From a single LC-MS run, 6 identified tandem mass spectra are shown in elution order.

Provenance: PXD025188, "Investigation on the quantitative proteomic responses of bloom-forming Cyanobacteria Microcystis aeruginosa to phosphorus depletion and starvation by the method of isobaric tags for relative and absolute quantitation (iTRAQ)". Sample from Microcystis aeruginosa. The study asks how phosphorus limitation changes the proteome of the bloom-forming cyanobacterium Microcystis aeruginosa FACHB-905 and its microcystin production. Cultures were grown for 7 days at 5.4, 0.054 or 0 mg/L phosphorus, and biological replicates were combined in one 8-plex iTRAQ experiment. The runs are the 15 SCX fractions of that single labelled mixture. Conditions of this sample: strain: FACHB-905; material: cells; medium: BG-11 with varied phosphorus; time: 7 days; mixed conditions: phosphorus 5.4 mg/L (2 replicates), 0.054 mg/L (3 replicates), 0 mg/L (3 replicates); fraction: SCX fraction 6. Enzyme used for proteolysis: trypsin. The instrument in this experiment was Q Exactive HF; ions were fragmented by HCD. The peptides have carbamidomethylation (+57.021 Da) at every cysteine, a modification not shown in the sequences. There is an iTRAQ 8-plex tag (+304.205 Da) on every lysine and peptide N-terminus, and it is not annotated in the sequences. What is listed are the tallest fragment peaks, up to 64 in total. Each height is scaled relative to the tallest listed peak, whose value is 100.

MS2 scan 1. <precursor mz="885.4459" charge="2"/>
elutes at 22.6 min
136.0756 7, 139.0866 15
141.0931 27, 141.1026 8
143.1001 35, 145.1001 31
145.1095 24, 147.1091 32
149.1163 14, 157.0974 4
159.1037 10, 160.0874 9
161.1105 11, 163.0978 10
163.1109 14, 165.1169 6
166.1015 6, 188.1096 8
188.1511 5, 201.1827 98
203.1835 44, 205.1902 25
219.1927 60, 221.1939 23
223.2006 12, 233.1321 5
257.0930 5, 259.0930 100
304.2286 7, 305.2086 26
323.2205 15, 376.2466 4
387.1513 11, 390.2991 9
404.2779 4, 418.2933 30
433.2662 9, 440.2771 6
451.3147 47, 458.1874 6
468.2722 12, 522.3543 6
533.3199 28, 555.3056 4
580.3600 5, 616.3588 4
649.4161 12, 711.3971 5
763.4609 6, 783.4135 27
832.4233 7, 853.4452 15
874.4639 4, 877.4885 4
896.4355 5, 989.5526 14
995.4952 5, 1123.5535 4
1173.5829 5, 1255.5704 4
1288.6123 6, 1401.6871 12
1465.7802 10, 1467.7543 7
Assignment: IDM[+15.9949]SEYMEK - 0.90
Calculated monoisotopic mass: 1768.8837 Da
Bond coverage: 6 of 8
Neutral mass: 1768.877 Da
Peak assignments:
451.3147  y1
418.2933  b1
533.3199  b2
305.2086  cleaved tag
853.4452  precursor-CH4SO^2
390.2991  a1
136.0756  imm(Y)
580.3600  y2
896.4355  b5
995.4952  b6-CH4SO
711.3971  y3
616.3588  b3-CH4SO
874.4639  y4
1255.5704  b8-CH4SO

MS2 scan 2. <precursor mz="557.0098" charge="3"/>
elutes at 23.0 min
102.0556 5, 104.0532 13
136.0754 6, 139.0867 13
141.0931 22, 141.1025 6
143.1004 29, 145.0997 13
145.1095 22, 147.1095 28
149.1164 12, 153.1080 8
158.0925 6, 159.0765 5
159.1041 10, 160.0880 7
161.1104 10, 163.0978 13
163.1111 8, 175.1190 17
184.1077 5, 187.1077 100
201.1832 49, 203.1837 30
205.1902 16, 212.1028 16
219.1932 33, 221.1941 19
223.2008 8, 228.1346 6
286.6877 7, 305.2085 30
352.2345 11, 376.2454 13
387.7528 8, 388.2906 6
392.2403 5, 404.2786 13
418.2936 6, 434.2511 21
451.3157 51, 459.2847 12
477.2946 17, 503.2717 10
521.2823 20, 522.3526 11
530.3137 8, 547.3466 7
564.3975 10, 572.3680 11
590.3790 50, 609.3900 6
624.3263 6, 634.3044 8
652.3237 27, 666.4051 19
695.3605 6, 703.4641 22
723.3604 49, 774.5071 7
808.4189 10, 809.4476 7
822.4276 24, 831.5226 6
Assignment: ATLIAGTAGSAK - 0.90
Calculated monoisotopic mass: 1668.0031 Da
Bond coverage: 10 of 11
Neutral mass: 1668.008 Da
Peak assignments:
451.3157  y1
590.3790  b3
305.2085  cleaved tag
703.4641  b4
666.4051  y4
477.2946  b2
376.2454  b1
459.2847  b2-H2O
572.3680  b3-H2O
522.3526  y2
774.5071  b5
609.3900  y3
831.5226  b6

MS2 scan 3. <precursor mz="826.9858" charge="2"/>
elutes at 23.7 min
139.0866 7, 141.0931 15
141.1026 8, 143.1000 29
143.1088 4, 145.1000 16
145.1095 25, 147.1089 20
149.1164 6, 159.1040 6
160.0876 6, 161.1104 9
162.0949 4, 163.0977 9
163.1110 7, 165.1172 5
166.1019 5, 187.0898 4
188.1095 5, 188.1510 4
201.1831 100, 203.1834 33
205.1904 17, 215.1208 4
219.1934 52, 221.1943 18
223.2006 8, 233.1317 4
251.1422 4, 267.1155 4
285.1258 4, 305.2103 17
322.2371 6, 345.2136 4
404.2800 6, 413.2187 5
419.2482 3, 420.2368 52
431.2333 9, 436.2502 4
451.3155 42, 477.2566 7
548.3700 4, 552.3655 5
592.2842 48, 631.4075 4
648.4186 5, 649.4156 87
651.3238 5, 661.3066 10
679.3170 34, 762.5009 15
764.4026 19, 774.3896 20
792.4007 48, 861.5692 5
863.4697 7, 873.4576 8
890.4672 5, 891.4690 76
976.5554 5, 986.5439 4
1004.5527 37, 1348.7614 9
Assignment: DGDSIVIPTK - 0.99
Calculated monoisotopic mass: 1651.9606 Da
Bond coverage: 9 of 9
Neutral mass: 1651.957 Da
Peak assignments:
649.4156  y3
891.4690  b6
420.2368  b1
792.4007  b5
592.2842  b3
451.3155  y1
1004.5527  b7
679.3170  b4
774.3896  b5-H2O
764.4026  a5
305.2103  cleaved tag
762.5009  y4
661.3066  b4-H2O
873.4576  b6-H2O
863.4697  a6
477.2566  b2
651.3238  a4
552.3655  y2
861.5692  y5
976.5554  a7
986.5439  b7-H2O
631.4075  y3-H2O

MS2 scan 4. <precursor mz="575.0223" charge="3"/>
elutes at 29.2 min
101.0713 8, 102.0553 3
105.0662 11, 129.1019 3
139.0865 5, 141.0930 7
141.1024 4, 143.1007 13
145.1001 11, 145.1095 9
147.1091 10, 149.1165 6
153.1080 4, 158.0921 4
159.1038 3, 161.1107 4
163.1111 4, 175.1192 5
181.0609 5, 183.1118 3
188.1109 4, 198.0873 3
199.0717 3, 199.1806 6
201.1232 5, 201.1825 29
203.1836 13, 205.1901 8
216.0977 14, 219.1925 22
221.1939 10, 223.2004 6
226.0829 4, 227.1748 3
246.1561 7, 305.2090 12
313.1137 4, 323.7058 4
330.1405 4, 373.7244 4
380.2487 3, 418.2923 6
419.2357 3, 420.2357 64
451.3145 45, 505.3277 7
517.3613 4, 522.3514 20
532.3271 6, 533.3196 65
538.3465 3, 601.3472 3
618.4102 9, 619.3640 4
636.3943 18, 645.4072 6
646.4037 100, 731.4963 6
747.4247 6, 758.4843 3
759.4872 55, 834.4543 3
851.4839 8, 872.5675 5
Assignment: DILLISQNAK - 0.99
Calculated monoisotopic mass: 1722.0501 Da
Bond coverage: 8 of 9
Neutral mass: 1722.045 Da
Peak assignments:
646.4037  b3
533.3196  b2
420.2357  b1
759.4872  b4
451.3145  y1
522.3514  y2
636.3943  y3
216.0977  int SQ
305.2090  cleaved tag
618.4102  a3
851.4839  y5
101.0713  imm(Q)
505.3277  a2
747.4247  y4-NH3
731.4963  a4
199.1806  int IL-CO
201.1232  int IS
872.5675  b5
619.3640  y3-NH3
330.1405  int SQN
227.1748  int IL
834.4543  y5-NH3
198.0873  int SQ-H2O
183.1118  int IS-H2O

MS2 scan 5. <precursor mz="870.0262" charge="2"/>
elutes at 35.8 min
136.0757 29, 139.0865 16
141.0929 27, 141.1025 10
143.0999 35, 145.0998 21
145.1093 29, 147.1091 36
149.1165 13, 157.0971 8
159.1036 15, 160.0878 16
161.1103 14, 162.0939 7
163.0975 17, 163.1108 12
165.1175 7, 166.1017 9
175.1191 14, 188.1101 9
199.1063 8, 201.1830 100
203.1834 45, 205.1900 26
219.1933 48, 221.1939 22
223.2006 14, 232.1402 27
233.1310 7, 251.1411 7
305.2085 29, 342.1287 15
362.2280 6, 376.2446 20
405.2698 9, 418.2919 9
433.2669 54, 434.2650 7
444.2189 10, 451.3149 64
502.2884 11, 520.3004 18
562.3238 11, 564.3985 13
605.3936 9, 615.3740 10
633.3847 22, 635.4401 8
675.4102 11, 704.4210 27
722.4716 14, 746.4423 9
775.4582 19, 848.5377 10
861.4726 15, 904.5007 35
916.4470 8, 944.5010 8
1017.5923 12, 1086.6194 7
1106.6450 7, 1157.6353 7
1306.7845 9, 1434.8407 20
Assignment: QSLAAEISALK - 0.99
Calculated monoisotopic mass: 1738.0450 Da
Bond coverage: 10 of 10
Neutral mass: 1738.038 Da
Peak assignments:
451.3149  y1
433.2669  b1
904.5007  b6
704.4210  b4
633.3847  b3
775.4582  b5
520.3004  b2
722.4716  y4
564.3985  y2
1017.5923  b7
502.2884  b2-H2O
615.3740  b3-H2O
405.2698  a1
605.3936  a3
1306.7845  y10
635.4401  y3
1157.6353  b9-H2O

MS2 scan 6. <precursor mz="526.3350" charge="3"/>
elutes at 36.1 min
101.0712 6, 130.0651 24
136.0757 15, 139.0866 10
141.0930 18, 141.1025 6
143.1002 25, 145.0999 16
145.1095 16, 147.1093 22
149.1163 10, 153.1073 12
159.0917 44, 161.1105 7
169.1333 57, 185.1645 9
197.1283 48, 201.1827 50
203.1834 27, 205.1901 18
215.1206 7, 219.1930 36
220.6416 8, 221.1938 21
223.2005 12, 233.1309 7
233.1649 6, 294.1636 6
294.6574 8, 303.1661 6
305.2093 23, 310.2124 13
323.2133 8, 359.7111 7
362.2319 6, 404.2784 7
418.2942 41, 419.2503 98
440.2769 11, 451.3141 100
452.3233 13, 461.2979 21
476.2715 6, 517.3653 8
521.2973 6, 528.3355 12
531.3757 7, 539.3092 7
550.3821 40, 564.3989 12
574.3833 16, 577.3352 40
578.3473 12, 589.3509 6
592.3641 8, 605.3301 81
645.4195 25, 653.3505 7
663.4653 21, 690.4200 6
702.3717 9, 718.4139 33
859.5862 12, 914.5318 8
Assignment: NWLPVIVK - 0.99
Calculated monoisotopic mass: 1575.9962 Da
Bond coverage: 6 of 7
Neutral mass: 1575.983 Da
Peak assignments:
451.3141  y1
419.2503  b1
605.3301  b2
159.0917  imm(W)
550.3821  y2
577.3352  a2
718.4139  b3
305.2093  cleaved tag
663.4653  y3
310.2124  int LPV
859.5862  y5
914.5318  b5
690.4200  a3